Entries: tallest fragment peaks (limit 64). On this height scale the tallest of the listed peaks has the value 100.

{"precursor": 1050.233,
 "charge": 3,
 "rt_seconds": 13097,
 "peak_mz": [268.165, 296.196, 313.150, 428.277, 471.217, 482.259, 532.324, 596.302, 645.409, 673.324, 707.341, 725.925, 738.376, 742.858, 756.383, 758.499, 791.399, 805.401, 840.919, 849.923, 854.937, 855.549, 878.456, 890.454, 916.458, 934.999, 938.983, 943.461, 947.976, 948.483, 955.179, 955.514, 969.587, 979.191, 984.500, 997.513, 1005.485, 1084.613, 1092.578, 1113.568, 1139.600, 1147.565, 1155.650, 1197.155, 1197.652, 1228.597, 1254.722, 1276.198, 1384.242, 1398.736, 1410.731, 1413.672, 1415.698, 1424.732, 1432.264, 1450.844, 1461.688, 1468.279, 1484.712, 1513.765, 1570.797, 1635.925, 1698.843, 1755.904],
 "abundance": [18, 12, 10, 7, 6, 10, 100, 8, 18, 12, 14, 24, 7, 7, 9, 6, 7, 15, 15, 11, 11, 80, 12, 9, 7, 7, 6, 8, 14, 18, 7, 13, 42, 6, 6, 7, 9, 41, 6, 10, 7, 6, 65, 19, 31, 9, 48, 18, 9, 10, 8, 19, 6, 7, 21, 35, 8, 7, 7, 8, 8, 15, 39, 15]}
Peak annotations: 268.165: b(3)-18 | 296.196: internal PVV | 313.150: internal PSQ | 428.277: y(7)^2+ | 471.217: internal PSQGT | 482.259: internal PVVAD | 532.324: y(4) | 596.302: internal PVVADN | 645.409: y(5) | 725.925: y(13)^2+ | 738.376: b(8)-18 | 756.383: b(8) | 758.499: y(6) | 840.919: b(16)-18^2+ | 849.923: b(16)^2+ | 855.549: y(7) | 938.983: b(18)-18^2+ | 947.976: b(18)^2+ | 948.483: b(18)^2+ 13C | 955.179: y(26)^3+ | 955.514: y(26)^3+ 13C | 969.587: y(8) | 997.513: b(19)^2+ | 1084.613: y(9) | 1147.565: b(22)^2+ | 1155.650: y(10) | 1197.155: y(21)^2+ | 1197.652: y(21)^2+ 13C | 1254.722: y(11) | 1276.198: y(23)^2+ | 1398.736: b(13) | 1432.264: y(26)^2+ | 1450.844: y(13) | 1513.765: b(14) | 1570.797: b(15) | 1635.925: y(15) | 1698.843: b(16)
Interpretation: LTAPSQGTPIRFEN[+0.9840]GQPVVADNPIIPFIR
Certainty: very high
Intensity explained: 77% | Bonds covered: 15 of 28 | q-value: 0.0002 | Precursor neutral mass: 3147.677 Da

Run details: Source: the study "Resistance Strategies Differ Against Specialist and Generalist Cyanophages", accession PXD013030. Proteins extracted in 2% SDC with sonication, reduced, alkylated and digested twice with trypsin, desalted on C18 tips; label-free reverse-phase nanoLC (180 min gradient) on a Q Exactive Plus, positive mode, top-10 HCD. Recorded for this sample: organism: Synechococcus; treatment: cyanophage infection. The sample was digested using trypsin. Fragmentation was carried out by HCD.